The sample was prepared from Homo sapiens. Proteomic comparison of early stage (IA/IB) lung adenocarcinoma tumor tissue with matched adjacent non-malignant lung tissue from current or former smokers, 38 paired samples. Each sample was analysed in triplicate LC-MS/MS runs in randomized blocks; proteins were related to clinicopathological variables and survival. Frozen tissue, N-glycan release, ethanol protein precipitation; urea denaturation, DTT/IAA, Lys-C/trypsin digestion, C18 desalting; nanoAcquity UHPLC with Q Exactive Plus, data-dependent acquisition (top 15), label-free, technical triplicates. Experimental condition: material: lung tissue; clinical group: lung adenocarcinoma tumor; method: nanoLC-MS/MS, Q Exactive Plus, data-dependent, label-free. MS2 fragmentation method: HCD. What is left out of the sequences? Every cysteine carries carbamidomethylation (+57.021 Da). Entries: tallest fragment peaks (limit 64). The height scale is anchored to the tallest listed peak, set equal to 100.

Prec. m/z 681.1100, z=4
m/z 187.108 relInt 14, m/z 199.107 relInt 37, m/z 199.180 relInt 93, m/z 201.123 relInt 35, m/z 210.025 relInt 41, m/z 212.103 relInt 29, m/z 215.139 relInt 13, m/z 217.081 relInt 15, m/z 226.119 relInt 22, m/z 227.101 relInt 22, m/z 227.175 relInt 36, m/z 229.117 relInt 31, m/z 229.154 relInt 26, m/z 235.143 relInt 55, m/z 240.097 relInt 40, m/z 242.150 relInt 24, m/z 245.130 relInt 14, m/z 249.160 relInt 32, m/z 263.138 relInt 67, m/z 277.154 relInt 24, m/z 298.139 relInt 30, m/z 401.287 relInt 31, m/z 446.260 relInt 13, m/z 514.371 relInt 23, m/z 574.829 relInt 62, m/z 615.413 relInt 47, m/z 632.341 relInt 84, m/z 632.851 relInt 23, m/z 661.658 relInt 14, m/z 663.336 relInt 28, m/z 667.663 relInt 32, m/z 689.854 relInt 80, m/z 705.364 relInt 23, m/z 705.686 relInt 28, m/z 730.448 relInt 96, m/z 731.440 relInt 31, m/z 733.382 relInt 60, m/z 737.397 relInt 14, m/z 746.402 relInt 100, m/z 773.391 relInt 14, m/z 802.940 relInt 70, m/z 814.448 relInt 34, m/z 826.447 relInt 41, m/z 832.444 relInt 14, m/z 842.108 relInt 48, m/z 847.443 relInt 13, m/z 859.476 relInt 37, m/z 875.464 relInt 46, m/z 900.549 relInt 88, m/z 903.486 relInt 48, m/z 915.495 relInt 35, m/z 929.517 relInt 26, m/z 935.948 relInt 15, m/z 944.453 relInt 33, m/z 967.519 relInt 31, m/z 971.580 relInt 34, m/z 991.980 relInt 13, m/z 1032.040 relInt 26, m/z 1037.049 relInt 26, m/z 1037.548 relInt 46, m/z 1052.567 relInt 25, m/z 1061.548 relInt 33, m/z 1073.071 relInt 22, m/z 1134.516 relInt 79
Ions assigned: 574.829 [y10^2] | 632.341 [y11^2 +D] | 689.854 [y12^2 +D] | 746.402 [y13^2 +L] | 802.940 [y14^2 +L] | 859.476 [y15^2 +L] | 967.519 [y17^2 +TD] | 1032.040 [y18^2 +E] | 875.464 [y24^3] | 199.107 [b2 +PT] | 1037.049 [b20^2] | 832.444 [y7-17] | 737.397 [y13-18^2] | 1037.548 [b20^2+i]
Matches: {"PTGAFGKETDLLLDDSLVSIFGNRR": 0.90}
Modified residues: none
Theoretical neutral mass: 2720.4133 Da
Neutral mass: 2720.411 Da
Residues whose order the peaks leave open: G3-K7, T9-D10, S16-I20, F21-R25